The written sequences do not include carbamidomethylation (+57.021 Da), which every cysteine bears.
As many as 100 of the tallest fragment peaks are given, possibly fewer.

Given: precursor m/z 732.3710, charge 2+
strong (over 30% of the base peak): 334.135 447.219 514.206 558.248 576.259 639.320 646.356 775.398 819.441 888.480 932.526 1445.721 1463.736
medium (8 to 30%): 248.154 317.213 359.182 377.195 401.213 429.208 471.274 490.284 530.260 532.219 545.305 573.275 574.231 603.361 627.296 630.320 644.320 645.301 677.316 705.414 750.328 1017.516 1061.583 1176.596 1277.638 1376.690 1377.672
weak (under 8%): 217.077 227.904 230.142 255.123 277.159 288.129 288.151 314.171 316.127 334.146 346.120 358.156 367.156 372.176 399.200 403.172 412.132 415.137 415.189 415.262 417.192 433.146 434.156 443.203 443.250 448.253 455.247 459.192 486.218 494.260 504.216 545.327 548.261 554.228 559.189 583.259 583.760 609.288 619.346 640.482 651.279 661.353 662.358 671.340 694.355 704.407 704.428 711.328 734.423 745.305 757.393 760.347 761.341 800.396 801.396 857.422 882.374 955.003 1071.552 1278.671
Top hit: EGFLEIETPMLGK
P(correct): 99%
Runners-up: none found
Elemental formula: C66H106N14O21S; Calculated mass: 1462.7378 Da; Precursor mass error: -7.0 ppm; Matched intensity: 37%; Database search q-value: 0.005; Residues the ladder does not order: E1-F3, L11-K13
Fragment annotation: 1463.736 [precursor], 775.398 [y7], 888.480 [y8], 646.356 [y6], 576.259 [b5], 334.135 [b3], 558.248 [b5-18], 447.219 [b4], 545.305 [y5], 1017.516 [y9], 429.208 [b4-18], 317.213 [y3], 399.200 [int(PMLG)], 671.340 [b6-18], 757.393 [y7-18], 548.261 [a5], 448.253 [y4], 316.127 [b3-18]

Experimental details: Proteolytic enzyme: trypsin.